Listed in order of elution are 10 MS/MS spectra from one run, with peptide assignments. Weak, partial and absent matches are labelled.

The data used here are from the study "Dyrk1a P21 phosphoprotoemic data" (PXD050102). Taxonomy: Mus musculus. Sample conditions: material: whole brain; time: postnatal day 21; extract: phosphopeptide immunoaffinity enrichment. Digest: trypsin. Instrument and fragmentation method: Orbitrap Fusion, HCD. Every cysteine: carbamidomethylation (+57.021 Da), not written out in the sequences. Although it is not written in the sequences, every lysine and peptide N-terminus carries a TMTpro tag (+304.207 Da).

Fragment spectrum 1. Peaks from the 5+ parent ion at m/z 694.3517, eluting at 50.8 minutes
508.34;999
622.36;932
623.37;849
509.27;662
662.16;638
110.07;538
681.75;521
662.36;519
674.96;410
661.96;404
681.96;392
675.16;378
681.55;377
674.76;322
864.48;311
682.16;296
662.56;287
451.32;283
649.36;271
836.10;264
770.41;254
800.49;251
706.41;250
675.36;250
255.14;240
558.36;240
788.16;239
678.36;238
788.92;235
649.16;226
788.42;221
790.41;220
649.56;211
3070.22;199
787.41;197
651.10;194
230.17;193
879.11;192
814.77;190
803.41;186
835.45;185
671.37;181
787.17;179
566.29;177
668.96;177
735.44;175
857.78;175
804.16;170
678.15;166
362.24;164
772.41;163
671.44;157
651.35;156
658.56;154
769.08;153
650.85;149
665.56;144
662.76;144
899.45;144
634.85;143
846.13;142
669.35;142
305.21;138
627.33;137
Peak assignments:
* 508.34 = y(2)
* 622.36 = b(3)
* 623.37 = y(3)
* 509.27 = b(2)
* 110.07 = imm. H
* 681.75 = p-CH4SO^5 13C
* 674.96 = p-H3PO4^5 13C
* 681.96 = p-CH4SO^5 13C2
* 675.16 = p-H3PO4^5 13C2
* 681.55 = p-CH4SO^5
* 674.76 = p-H3PO4^5
* 864.48 = b(5)
* 682.16 = p-CH4SO^5 13C3
* 451.32 = y(1)
* 770.41 = y(4)
* 800.49 = b(5)-CH4SO
* 706.41 = y(4)-CH4SO
* 675.36 = p-H3PO4^5 13C3
* 558.36 = b(3)-CH4SO
* 835.45 = y(5)-CH4SO
* 735.44 = b(4)
* 362.24 = b(1)
* 671.44 = b(4)-CH4SO
* 899.45 = y(5)
* 305.21 = whole tag
Leading candidate: GM(ox)IIEHEGDRPAS(ph)KTEIEM(ox)DGK
Confidence: weak, 55%
Other candidates: GM(ox)IIEHEGDRPASKT(ph)EIEM(ox)DGK - very weak, 35%
The fragments leave the site open.

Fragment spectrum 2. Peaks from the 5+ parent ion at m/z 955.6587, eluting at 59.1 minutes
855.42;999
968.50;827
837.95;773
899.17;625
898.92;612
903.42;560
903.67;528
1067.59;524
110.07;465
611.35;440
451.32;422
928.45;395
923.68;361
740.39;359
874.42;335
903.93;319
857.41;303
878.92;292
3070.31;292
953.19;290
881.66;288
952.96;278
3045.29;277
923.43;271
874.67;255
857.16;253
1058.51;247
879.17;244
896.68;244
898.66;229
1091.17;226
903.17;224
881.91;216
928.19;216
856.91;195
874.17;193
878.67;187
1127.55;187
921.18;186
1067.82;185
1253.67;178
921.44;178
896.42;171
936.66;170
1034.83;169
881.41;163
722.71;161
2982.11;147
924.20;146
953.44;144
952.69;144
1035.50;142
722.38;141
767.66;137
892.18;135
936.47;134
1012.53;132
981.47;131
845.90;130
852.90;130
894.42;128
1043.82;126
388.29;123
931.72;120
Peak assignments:
* 855.42 = y(4)
* 968.50 = y(5)
* 110.07 = imm. H
* 611.35 = y(2)
* 451.32 = y(1)
* 740.39 = y(3)
* 1127.55 = b(7)
* 1253.67 = y(8)
* 722.38 = y(3)-H2O
* 1012.53 = b(6)
Leading candidate: TQSIYDDKNHRES(ph)NSNQCVYAAHNSVVIDECK
Confidence: weak, 40%
Other candidates: TQSIYDDKNHRESNS(ph)NQCVYAAHNSVVIDECK - weak, 40%
The fragments leave the site open.

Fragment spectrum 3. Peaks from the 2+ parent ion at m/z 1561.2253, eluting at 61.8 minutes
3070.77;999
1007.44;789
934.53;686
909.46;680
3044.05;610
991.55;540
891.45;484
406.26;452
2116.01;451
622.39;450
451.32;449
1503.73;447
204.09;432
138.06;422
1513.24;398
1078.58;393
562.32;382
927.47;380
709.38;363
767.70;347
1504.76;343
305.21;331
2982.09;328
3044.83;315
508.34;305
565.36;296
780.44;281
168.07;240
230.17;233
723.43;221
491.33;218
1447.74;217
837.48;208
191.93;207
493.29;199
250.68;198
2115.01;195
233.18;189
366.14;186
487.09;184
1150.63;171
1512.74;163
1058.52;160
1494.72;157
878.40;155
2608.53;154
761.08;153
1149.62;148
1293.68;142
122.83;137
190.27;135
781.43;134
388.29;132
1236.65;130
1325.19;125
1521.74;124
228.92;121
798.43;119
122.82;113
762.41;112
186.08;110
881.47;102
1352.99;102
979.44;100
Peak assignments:
* 1007.44 = b(6)
* 934.53 = y(8)
* 909.46 = b(6)-H3PO4
* 991.55 = y(9)
* 406.26 = b(1)
* 2116.01 = y(26) 13C
* 622.39 = y(4)
* 451.32 = y(1)
* 1078.58 = y(10)
* 562.32 = b(3)-H3PO4
* 709.38 = b(4)-H3PO4
* 1504.76 = y(16)
* 305.21 = whole tag
* 508.34 = y(2)
* 565.36 = y(3)
* 723.43 = y(5)
* 1447.74 = y(15)
* 837.48 = y(7)
* 493.29 = b(2)
* 2115.01 = y(26)
* 1150.63 = y(11) 13C
* 878.40 = b(5)
* 1149.62 = y(11)
* 1293.68 = y(13)
* 1236.65 = y(12)
* 979.44 = a(6)
Leading candidate: TSS(ph)FAEPGGGGGGGGGGPGGSASGPGGTGGGK
Confidence: very strong, 98%

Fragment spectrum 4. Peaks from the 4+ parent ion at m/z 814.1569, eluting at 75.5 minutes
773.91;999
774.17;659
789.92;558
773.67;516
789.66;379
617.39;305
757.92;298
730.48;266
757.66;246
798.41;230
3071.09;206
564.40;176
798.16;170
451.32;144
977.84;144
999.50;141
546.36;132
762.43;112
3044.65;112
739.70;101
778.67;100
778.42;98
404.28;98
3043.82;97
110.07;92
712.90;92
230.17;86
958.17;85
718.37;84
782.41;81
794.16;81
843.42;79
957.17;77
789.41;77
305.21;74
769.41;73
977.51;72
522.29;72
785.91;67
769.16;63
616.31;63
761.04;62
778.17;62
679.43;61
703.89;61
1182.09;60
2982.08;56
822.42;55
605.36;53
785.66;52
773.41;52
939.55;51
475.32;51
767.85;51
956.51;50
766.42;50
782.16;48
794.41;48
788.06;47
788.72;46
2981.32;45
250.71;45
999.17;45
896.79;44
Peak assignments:
* 789.92 = p-H3PO4++++ 13C
* 789.66 = p-H3PO4++++
* 617.39 = b(4)
* 730.48 = b(5)
* 798.41 = p-CH4SO++++ 13C
* 564.40 = y(2)
* 798.16 = p-CH4SO++++
* 451.32 = y(1)
* 546.36 = b(3)
* 404.28 = b(1)
* 305.21 = whole tag
* 679.43 = y(3)
* 939.55 = y(5)
* 475.32 = b(2)
Leading candidate: VAAALPGM(ox)ES(ph)TQDRSREDM(ox)IDIK
Confidence: weak, 40%
Other candidates: VAAALPGM(ox)ESTQDRS(ph)REDM(ox)IDIK - very weak, 35%; VAAALPGM(ox)EST(ph)QDRSREDM(ox)IDIK - very weak, 15%
The fragments leave the site open.

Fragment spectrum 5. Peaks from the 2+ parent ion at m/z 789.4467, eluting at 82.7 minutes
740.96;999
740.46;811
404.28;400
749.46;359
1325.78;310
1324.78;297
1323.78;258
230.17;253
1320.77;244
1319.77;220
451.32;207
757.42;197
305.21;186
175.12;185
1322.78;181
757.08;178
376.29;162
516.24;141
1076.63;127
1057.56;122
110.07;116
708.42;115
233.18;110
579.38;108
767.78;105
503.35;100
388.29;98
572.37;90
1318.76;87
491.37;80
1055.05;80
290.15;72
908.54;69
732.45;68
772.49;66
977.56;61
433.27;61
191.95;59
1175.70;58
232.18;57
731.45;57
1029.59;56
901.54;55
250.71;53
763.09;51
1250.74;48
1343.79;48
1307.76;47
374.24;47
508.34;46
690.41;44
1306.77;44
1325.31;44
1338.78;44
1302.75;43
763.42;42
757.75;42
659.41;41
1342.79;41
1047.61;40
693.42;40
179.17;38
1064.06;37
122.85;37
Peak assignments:
* 740.96 = p-H3PO4++ 13C
* 740.46 = p-H3PO4++
* 404.28 = b(1)
* 451.32 = y(1)
* 305.21 = whole tag
* 376.29 = a(1)
* 1076.63 = y(7)-H3PO4
* 708.42 = y(3)
* 579.38 = y(2)
* 503.35 = b(2)
* 572.37 = b(3)-H3PO4
* 908.54 = y(5)
* 772.49 = b(5)-H3PO4
* 977.56 = y(6)-H3PO4
* 1029.59 = b(7)-H3PO4
* 901.54 = b(6)-H3PO4
* 690.41 = y(3)-H2O
* 659.41 = b(4)-H3PO4
Leading candidate: VVS(ph)SIEQK
Confidence: very strong, 98%

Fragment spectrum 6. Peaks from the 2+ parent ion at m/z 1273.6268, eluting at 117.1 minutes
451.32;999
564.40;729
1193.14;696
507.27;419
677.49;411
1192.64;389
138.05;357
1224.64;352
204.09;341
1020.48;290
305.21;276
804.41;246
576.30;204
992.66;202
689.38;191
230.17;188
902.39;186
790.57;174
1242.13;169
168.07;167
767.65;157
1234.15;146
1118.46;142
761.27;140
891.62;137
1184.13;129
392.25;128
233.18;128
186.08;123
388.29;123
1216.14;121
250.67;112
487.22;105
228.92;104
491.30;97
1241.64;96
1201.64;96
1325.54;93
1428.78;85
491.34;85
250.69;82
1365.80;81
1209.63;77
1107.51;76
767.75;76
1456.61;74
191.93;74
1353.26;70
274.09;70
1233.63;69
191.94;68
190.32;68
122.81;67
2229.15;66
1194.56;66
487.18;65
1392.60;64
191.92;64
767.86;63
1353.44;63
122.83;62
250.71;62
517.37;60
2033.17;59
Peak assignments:
* 451.32 = y(1)
* 564.40 = y(2)
* 507.27 = b(2)
* 677.49 = y(3)
* 1224.64 = p-H3PO4++
* 1020.48 = y(15)++
* 305.21 = whole tag
* 804.41 = b(5)-H3PO4
* 576.30 = b(3)-H3PO4
* 992.66 = y(6)
* 689.38 = b(4)-H3PO4
* 902.39 = b(5)
* 790.57 = y(4)
* 1118.46 = b(7)
* 891.62 = y(5)
* 392.25 = b(1)
* 1107.51 = b(8)-H3PO4
* 1456.61 = b(11)-H3PO4
Leading candidate: SDS(ph)LDTDSSM(ox)DTTLILK
Confidence: very strong, 98%

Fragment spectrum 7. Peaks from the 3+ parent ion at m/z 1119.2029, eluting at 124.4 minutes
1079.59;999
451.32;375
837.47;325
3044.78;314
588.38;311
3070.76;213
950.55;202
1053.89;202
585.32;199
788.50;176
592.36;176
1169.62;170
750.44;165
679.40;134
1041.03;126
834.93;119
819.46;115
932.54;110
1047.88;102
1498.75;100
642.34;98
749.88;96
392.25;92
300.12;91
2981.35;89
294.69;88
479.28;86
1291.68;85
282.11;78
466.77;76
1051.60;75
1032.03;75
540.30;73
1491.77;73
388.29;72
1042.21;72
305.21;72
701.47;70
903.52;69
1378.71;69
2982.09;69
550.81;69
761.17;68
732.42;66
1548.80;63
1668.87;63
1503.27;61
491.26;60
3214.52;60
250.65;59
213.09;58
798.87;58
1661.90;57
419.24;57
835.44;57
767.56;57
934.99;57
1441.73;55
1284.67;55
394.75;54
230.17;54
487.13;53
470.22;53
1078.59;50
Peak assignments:
* 1079.59 = b(8)
* 451.32 = y(1)
* 837.47 = b(6)
* 588.38 = y(2)
* 950.55 = b(7)
* 788.50 = y(4)
* 592.36 = b(3)
* 679.40 = b(4)
* 819.46 = b(6)-H2O
* 932.54 = b(7)-H2O
* 392.25 = b(1)
* 300.12 = int(PDS)
* 294.69 = y(2)++
* 479.28 = b(2)
* 1291.68 = b(10)
* 282.11 = int(PDS-H2O)
* 1051.60 = a(8)
* 305.21 = whole tag
* 701.47 = y(3)
* 903.52 = y(5)
* 1378.71 = b(11)
* 550.81 = y(7)-H3PO4++
* 732.42 = b(5)-H2O
* 1548.80 = b(13)
* 213.09 = int(PD)
* 798.87 = y(12)-H3PO4++
* 1661.90 = b(14)
* 394.75 = y(4)++
* 470.22 = int(PDSLG)
Leading candidate: SSLSASLEPDSLGLGSANS(ph)S(ph)QDSLHK
Confidence: weak, 50%
Other candidates: SSLSASLEPDSLGLGS(ph)ANSS(ph)QDSLHK - weak, 40%; SSLSASLEPDSLGLGS(ph)ANS(ph)SQDSLHK - very weak, 5%
The fragments leave the site open.

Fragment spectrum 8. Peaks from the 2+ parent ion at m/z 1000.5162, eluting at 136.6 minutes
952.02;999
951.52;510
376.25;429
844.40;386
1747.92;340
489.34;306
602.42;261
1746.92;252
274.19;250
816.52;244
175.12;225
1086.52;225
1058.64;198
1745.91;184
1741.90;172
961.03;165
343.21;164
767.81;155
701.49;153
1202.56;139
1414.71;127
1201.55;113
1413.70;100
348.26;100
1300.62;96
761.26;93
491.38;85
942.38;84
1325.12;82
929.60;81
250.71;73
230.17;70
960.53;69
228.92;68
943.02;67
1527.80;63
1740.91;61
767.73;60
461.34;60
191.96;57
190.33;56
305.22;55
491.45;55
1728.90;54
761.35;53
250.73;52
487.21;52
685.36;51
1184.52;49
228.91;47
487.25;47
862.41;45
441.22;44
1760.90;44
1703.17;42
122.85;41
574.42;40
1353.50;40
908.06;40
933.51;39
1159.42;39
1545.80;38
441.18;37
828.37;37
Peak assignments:
* 952.02 = p-H3PO4++ 13C
* 951.52 = p-H3PO4++
* 376.25 = b(1)
* 844.40 = y(8)-H3PO4
* 489.34 = b(2)
* 602.42 = b(3)
* 274.19 = y(2)
* 816.52 = b(5)
* 175.12 = y(1)
* 1086.52 = y(10)-H3PO4
* 1058.64 = b(7)
* 343.21 = y(3)-H3PO4
* 701.49 = b(4)
* 1202.56 = y(11)-H3PO4 13C
* 1414.71 = y(13)-H3PO4 13C
* 1201.55 = y(11)-H3PO4
* 1413.70 = y(13)-H3PO4
* 348.26 = a(1)
* 1300.62 = y(12)-H3PO4
* 942.38 = y(8)
* 929.60 = b(6)
* 461.34 = a(2)
* 305.22 = whole tag
* 574.42 = a(3)
* 441.18 = y(3)
Leading candidate: AILVDLEPGTMDS(ph)VR
Confidence: very strong, 99%

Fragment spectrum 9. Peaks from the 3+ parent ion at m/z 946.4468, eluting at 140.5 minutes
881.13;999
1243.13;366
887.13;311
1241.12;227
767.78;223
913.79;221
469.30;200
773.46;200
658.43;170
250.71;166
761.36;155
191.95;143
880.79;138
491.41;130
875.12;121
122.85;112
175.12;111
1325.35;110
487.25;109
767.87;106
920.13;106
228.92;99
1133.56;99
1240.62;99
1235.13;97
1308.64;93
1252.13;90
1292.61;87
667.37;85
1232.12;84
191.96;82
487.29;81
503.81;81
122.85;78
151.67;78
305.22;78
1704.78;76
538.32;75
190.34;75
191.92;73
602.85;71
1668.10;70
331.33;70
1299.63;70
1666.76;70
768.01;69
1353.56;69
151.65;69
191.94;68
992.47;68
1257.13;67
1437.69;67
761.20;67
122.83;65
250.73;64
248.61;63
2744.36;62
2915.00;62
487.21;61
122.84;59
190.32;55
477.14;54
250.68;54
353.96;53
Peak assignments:
* 913.79 = p-H3PO4+++
* 469.30 = b(3)++
* 773.46 = y(7)
* 658.43 = y(6)
* 175.12 = y(1)
* 1308.64 = y(12)
* 503.81 = b(4)-H3PO4++
* 305.22 = whole tag
* 1437.69 = y(13)
Leading candidate: AKES(ph)S(ph)EESGEFDDLVSALR
Confidence: strong, 90%

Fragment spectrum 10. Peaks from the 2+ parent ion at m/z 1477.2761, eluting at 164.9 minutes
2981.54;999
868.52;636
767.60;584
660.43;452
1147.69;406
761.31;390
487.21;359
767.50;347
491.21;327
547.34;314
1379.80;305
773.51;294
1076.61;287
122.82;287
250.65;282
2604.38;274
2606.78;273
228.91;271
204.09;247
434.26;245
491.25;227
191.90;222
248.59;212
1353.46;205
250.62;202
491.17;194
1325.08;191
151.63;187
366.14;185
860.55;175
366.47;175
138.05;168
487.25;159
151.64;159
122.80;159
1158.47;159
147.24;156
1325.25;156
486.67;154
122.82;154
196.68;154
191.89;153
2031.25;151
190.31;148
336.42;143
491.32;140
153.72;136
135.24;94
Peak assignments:
* 868.52 = y(8)
* 660.43 = b(3)
* 1147.69 = y(11)-H3PO4
* 547.34 = b(2)
* 773.51 = b(4)
* 1076.61 = b(7)
* 434.26 = b(1)
* 860.55 = b(5)
Leading candidate: ELILSSEPS(ph)PAVTPVT(ph)PTTLIAPR
Confidence: weak, 55%
Other candidates: ELILSSEPSPAVT(ph)PVT(ph)PTTLIAPR - very weak, 30%
The fragments leave the site open.